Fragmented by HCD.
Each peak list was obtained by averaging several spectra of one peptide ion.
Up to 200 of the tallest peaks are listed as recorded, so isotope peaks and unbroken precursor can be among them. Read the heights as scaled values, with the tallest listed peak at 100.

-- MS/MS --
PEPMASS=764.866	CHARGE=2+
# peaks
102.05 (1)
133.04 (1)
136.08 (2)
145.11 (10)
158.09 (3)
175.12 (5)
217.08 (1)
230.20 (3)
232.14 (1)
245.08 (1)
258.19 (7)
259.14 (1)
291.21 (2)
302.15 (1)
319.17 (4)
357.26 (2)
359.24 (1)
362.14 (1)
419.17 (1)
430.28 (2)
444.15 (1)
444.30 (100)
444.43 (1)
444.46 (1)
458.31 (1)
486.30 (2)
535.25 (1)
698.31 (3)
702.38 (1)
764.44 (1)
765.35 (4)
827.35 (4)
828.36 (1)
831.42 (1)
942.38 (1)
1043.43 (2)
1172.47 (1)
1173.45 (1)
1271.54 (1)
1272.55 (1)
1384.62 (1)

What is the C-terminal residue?
It is arginine (R).

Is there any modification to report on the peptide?
Yes, as follows: an iTRAQ 4-plex tag on the N-terminus.

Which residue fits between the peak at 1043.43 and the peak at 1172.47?
Peak-to-peak difference 129.04; matches glutamate (E), residue mass 129.04.

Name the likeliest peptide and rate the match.
[+144.1021]-LVETDEYSESGR
Certainty: 0.99

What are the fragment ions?
175.12 is y1, 232.14 is y2, 319.17 is y3, 535.25 is y5, 698.31 is y6, 827.35 is y7, 942.38 is y8, 1043.43 is y9, 1172.47 is y10, 1271.54 is y11, 258.19 is b1, 357.26 is b2, 486.30 is b3, 702.38 is b5, 831.42 is b6, 158.09 is y1-NH3, 302.15 is y3-NH3, 230.20 is a1, 458.31 is a3, 102.05 is Imm-E, 136.08 is Imm-Y, 145.11 is intact tag, 828.36 is y7 isotope, 1272.55 is y11 isotope

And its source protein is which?
Galactolipid galactosyltransferase SFR2, chloroplastic (SFR2, Q93Y07), residues 389 to 400.